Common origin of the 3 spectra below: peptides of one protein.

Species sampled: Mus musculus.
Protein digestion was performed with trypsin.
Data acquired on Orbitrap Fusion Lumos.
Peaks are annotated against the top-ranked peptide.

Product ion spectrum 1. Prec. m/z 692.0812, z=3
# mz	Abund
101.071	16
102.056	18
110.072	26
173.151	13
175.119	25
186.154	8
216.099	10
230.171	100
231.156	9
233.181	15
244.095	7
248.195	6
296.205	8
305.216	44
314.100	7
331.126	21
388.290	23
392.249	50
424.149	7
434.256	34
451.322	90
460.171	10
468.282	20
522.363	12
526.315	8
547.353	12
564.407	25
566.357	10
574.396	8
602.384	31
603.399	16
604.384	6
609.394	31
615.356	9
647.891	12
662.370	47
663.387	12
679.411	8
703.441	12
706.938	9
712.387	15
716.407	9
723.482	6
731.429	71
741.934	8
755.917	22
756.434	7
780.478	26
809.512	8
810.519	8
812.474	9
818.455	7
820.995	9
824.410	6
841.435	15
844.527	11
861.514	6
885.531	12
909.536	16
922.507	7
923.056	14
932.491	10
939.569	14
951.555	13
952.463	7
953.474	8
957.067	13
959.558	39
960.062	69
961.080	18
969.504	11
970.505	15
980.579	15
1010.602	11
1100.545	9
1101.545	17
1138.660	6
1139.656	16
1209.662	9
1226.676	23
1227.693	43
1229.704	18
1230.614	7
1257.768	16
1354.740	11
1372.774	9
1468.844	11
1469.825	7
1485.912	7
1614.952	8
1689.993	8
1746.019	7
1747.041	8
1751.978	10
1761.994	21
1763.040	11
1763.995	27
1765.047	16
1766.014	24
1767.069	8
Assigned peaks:
ion	m/z
y1 +K(+304.21)	451.322
y2 +I	564.407
y4 +SE	780.478
y5 +E	909.536
y6 +A	980.579
y7++ +K(+304.21)	706.938
y9++ +LD	820.995
b1 +(+304.21)-E	434.256
b2 +L	547.353
b3 +D	662.370
b6++ +K(+304.21)AE	647.891
b8++ +SE	755.917
b9++ +I	812.474
immonium E	102.056
tag ion	305.216
Peptide: (+304.21)-ELDK(+304.21)AESEIK(+304.21)
Match confidence: 99%

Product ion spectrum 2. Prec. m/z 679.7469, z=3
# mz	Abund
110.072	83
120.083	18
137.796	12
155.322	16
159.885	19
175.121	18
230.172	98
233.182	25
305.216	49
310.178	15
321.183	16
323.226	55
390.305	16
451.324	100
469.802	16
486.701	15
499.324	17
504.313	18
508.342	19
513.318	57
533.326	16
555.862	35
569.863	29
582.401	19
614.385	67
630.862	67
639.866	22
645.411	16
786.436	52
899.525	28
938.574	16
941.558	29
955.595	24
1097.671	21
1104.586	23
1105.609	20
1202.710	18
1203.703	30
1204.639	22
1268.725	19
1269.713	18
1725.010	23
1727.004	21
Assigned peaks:
ion	m/z
y1 +K(+304.21)	451.324
y2 +Y	614.385
y4 +GD	786.436
y5 +I	899.525
b3++ +(+304.21)-K(+304.21)NS	469.802
b4++ +S	513.318
b5++ +I	569.863
b4-H2O++	504.313
tag ion	305.216
Peptide: (+304.21)-K(+304.21)NSSIIGDYK(+304.21)
Match confidence: 99%

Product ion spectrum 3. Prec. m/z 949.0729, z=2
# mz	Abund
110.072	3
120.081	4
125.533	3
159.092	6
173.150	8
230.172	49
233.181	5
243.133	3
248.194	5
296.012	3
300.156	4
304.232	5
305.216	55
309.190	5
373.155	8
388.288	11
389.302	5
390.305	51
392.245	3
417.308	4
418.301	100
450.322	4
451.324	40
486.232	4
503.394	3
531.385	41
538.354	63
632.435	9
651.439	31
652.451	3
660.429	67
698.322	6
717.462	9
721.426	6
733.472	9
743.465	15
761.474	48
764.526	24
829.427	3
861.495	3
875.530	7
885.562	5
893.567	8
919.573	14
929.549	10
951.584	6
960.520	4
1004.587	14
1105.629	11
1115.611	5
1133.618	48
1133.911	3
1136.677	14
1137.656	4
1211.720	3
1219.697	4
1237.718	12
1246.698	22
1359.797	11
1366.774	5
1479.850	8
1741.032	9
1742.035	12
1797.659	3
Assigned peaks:
ion	m/z
y1 +K(+304.21)	451.324
y2 +S	538.354
y3 +L	651.439
y4 +L	764.526
y5 +E	893.567
y7 +WG	1136.677
y8 +T	1237.718
y9 +E	1366.774
y10 +L	1479.850
b1 +(+304.21)-I	418.301
b2 +L	531.385
b3 +E	660.429
b4 +T	761.474
b6 +WG	1004.587
b7 +E	1133.618
b8 +L	1246.698
b9 +L	1359.797
y8-H2O	1219.697
b4-H2O	743.465
b5-H2O	929.549
b7-H2O	1115.611
a1	390.305
a2	503.394
a3	632.435
a7	1105.629
LE internal	243.133
GEL internal	300.156
WGE internal	373.155
immonium W	159.092
tag ion	305.216
Peptide: (+304.21)-ILETWGELLSK(+304.21)
Match confidence: 99%

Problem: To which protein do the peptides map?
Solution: Rab GTPase-activating protein 1 (Rabgap1, A2AWA9).

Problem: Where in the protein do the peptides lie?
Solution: ILETWGELLSK (532-542), ELDKAESEIK (914-923), KNSSIIGDYK (924-933).

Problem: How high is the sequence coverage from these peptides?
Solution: 31 of 1064 residues covered (3%).